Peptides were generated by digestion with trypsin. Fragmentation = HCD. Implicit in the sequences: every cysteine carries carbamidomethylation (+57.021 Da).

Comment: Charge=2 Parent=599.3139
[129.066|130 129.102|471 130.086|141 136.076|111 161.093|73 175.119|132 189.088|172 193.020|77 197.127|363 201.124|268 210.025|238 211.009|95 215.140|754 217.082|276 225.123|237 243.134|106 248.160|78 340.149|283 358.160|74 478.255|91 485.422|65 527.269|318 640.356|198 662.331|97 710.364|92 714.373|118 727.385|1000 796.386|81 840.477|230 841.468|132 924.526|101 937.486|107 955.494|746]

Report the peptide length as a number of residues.
A total of 10 residues.

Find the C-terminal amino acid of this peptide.
Residue: arginine (R).

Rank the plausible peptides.
EIDISLNHTR
ID confidence: 0.99

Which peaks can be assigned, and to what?
727.385 (y_6), 215.140 (a_2), 955.494 (y_8), 527.269 (y_4), 340.149 (b_3-H2O), 201.124 (internal-IS), 225.123 (b_2-H2O), 840.477 (y_7), 640.356 (y_5), 175.119 (y_1), 937.486 (y_8-H2O), 243.134 (b_2), 710.364 (y_6-NH3), 478.255 (y_8²⁺), 358.160 (b_3)

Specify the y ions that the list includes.
y1, y4, y5, y6, y7 and y8.

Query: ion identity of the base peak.
m/z 727.385 corresponds to y_6, i.e. the last 6 residues (SLNHTR), charge 1+.